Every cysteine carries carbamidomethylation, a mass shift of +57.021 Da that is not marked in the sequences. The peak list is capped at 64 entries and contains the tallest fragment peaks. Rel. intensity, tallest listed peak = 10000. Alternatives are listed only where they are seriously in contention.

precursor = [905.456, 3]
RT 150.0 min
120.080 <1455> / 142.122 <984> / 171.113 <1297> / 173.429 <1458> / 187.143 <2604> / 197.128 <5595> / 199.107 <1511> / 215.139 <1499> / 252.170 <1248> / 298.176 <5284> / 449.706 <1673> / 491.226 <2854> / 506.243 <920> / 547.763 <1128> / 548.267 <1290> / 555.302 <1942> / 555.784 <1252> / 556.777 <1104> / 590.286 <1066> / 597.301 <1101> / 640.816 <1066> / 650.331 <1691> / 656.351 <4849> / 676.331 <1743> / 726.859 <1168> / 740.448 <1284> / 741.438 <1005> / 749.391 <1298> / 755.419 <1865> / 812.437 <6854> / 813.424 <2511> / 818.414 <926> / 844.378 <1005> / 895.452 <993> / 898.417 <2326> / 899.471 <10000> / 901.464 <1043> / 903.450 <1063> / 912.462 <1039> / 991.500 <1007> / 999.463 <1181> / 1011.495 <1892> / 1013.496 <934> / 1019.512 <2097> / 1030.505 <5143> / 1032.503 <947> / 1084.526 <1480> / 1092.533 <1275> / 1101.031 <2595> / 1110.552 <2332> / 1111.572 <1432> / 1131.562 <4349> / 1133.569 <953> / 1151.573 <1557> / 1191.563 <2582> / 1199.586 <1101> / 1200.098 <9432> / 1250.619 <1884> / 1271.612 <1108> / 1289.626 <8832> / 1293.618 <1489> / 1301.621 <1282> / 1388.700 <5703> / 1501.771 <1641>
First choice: LTTPTYGDLNHLVSATMSGVTTCLR[Label:13C(6)]
Certainty: 99%
Also possible: none found
Modifications: a heavy SILAC label on R25; Chemical formula: C109[13C]6H190N32O39S2; Calculated mass: 2713.3511 Da; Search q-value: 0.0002; Residues whose order the peaks leave open: L1-T2, T5-Y6, G7-H11, S14-A15, T22-R25
Assigned peaks: 555.302 [y4] | 656.351 [y5] | 755.419 [y6] | 812.437 [y7] | 899.471 [y8] | 1030.505 [y9] | 1131.562 [y10] | 1289.626 [y12] | 1388.700 [y13] | 1501.771 [y14] | 1019.512 [y19++] | 1151.573 [y21++] | 1200.098 [y22++] | 1250.619 [y23++] | 215.139 [b2] | 1013.496 [y9-NH3] | 1271.612 [y12-H2O] | 1092.533 [y20-NH3++] | 197.128 [b2-H2O] | 298.176 [b3-H2O] | 187.143 [a2] | 171.113 [int. TP-CO] | 199.107 [int. TP]

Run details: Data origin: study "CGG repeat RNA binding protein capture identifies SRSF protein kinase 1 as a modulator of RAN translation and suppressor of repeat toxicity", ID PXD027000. The sample was obtained from Homo sapiens. The study captures proteins bound to CGG repeat RNA inside cells to find regulators of repeat-associated non-AUG (RAN) translation in FXTAS. HEK293T cells were SILAC-labelled, with light cells expressing a PP7-tagged AUG-nLuc control RNA, medium cells a CGG100 repeat RNA and heavy cells a GGGGCC70 repeat RNA. Tagged RNAs were pulled down via FLAG-tagged PP7 coat protein under basal conditions or after thapsigargin-induced stress, in two independent experiments. Conditions of this sample: strain: HEK293T; material: cells; extract: FLAG pull-down of PP7-tagged RNA. The proteins were cleaved with trypsin. Spectra from Orbitrap Fusion, fragmentation method HCD.